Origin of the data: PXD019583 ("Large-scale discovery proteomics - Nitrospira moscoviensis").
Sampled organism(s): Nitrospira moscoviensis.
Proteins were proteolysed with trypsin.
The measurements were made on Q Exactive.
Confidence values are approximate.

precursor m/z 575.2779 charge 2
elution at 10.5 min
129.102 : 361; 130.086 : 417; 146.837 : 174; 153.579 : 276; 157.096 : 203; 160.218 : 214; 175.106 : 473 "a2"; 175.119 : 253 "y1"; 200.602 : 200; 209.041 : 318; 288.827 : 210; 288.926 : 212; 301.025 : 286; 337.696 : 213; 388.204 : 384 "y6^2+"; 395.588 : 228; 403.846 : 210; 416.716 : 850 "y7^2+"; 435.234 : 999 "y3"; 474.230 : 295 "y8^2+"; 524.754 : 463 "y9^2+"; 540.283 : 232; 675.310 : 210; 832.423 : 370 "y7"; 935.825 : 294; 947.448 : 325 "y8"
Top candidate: TTDGPKDYPR
Estimated confidence: secure
Precursor error: -4.3 ppm | Bonds covered: 6 of 9 | Protein: Cytochrome ubiquinol oxidase subunit I (NITMOv2_3643, A0A0K2GGF2) | Location: 70-79 | Taxon: Nitrospira moscoviensis | Residues the ladder does not order: P5-D7, Y8-P9